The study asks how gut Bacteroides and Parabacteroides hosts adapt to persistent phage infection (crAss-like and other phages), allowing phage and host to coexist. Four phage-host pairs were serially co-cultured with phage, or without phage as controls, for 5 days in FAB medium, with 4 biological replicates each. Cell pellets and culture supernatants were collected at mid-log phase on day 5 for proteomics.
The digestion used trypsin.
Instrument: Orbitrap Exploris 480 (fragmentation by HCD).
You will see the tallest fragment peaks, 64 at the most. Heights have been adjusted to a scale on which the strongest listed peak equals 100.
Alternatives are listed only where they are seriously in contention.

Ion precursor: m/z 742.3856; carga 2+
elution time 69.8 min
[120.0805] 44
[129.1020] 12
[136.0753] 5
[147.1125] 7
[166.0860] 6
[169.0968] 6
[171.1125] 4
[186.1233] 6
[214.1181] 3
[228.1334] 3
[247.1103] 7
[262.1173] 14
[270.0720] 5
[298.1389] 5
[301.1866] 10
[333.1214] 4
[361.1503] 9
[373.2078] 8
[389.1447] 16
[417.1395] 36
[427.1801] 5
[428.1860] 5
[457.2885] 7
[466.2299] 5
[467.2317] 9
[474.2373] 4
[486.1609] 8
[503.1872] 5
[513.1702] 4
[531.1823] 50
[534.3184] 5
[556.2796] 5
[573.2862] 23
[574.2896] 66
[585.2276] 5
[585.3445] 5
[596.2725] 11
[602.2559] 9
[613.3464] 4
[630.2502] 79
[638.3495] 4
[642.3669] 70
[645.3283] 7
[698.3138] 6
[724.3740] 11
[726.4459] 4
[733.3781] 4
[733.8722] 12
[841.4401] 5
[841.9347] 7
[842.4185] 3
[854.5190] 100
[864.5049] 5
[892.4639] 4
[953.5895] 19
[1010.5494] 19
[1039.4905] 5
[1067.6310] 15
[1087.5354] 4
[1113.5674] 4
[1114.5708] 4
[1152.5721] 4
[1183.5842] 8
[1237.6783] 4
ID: DN[Ammonia-loss]GFNVIVGQRPGK (confidence 70%) / something unlisted (confidence 30%)
Annotated peaks: 147.1125 (y1); 301.1866 (y3); 457.2885 (y4); 585.3445 (y5); 642.3669 (y6); 854.5190 (y8); 953.5895 (y9); 1067.6310 (y10); 534.3184 (y10^2); 270.0720 (b3); 417.1395 (b4); 531.1823 (b5); 630.2502 (b6); 1183.5842 (b11); 129.1020 (y1-18); 186.1233 (y2-18); 513.1702 (b5-18); 389.1447 (a4); 503.1872 (a5); 602.2559 (a6); 733.3781 (p-18^2); 733.8722 (p-17^2); 214.1181 (internal NV); 262.1173 (internal FN); 120.0805 (immonium F)